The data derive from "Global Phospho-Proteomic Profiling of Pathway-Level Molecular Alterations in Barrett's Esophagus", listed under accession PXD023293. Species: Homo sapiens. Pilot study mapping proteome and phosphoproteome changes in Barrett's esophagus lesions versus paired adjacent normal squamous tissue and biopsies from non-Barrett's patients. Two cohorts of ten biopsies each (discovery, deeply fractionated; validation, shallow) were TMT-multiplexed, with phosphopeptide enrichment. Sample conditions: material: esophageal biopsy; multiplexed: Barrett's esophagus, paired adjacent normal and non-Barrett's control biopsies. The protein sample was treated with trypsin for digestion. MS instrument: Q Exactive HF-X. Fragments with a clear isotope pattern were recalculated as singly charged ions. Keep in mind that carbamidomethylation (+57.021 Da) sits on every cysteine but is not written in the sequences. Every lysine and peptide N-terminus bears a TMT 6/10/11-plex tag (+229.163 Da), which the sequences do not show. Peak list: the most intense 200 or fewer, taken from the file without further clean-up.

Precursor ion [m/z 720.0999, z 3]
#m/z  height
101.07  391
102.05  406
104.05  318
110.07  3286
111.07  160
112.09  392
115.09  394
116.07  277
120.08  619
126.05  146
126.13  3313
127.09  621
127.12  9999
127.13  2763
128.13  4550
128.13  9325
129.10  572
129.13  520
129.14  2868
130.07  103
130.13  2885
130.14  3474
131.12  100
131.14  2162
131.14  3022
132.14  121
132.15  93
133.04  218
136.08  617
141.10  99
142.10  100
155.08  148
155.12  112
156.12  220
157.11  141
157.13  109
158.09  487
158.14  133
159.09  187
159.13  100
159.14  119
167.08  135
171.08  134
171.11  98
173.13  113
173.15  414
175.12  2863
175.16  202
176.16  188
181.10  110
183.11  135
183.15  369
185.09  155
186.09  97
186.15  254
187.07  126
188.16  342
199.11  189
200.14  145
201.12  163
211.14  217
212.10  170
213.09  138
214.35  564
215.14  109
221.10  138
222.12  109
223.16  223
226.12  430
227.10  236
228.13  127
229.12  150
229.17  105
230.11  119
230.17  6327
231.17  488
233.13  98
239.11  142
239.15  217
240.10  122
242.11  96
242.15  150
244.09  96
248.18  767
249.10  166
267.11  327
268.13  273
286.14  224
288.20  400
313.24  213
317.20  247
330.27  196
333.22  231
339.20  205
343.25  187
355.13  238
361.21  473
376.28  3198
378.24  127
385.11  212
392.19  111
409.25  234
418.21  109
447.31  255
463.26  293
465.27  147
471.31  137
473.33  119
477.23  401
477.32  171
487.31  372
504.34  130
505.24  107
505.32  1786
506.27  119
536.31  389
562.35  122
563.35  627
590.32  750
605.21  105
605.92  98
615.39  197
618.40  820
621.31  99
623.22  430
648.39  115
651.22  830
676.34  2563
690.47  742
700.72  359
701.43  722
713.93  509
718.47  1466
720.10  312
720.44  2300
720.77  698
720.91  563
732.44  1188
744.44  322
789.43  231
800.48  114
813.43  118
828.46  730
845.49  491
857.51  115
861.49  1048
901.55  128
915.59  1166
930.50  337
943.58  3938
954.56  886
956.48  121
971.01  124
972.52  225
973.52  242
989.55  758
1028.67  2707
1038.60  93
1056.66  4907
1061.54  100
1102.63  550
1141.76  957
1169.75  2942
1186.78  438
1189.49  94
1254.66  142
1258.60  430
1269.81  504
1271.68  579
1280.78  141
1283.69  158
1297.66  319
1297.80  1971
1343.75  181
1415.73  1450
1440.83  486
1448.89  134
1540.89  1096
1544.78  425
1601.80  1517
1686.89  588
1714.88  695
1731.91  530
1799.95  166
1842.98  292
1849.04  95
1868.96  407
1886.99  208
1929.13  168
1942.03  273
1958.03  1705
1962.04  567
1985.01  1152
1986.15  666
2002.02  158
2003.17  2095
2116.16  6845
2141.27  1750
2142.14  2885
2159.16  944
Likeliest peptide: MKPQLLQENLEK (confidence 99%)
Molecular formula: C88[13C]12H171N20[15N]3O26S
Precursor mass error: -1.0 ppm
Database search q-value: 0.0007
Protein's organism: Homo sapiens
Neutral mass: 2157.278 Da
Ions assigned: 101.07 Imm-Q, 102.05 Imm-E, 104.05 Imm-M, 126.13 tag reporter, 127.12 tag reporter, 127.13 tag reporter, 128.13 tag reporter, 128.13 tag reporter, 129.13 tag reporter, 129.14 tag reporter, 130.13 tag reporter, 130.14 tag reporter, 131.14 tag reporter, 131.14 tag reporter, 132.14 tag reporter 13C, 132.15 tag reporter 13C, 230.17 whole tag, 231.17 whole tag 13C, 333.22 a1, 339.20 internal PQL, 361.21 b1, 376.28 y1, 487.31 y2-H2O, 505.32 y2, 618.40 y3, 690.47 a2, 713.93 b8^2, 718.47 b2, 720.10 parent^3, 732.44 y4, 861.49 y5, 915.59 a4, 943.58 b4, 972.52 y6-NH3, 973.52 y6-NH3 13C, 989.55 y6, 1028.67 a5, 1056.66 b5, 1102.63 y7, 1141.76 a6, 1169.75 b6, 1269.81 a7, 1280.78 b7-NH3, 1297.80 b7, 1440.83 y10, 1540.89 b9